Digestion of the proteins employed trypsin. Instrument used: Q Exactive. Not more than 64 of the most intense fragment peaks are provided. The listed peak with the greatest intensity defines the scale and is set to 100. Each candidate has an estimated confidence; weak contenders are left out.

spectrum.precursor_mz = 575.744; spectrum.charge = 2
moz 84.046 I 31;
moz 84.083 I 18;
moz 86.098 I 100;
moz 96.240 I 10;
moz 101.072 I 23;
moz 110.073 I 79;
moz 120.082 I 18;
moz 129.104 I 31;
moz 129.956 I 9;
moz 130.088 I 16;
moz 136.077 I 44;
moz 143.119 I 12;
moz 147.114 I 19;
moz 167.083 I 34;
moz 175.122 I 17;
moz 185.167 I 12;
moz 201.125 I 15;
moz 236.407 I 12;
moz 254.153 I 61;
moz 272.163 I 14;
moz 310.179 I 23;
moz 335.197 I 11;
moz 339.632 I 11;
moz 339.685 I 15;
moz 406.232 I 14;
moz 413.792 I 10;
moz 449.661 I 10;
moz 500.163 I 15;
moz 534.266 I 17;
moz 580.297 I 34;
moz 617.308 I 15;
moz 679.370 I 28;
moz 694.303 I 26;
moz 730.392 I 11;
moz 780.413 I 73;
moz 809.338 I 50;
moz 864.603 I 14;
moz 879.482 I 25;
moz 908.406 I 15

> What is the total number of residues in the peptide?
9 residues in total.

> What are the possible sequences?
(-17.03)-QMVDC(+57.02)SHYK
Match probability: 99%

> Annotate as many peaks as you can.
84.046,a_1
84.083,imm K-NH3
101.072,imm Q
110.073,imm H
129.104,y_1-H2O
130.088,y_1-NH3
136.077,imm Y
147.114,y_1
310.179,y_2
500.163,internal DC(+57.02)SH
534.266,y_4
694.303,y_5
809.338,y_6
908.406,y_7

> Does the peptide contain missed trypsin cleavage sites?
None.

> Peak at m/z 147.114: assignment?
At m/z 147.114: y_1, corresponding to the last residue (K), charge 1+.

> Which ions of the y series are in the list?
y1, y2, y4, y5, y6 and y7.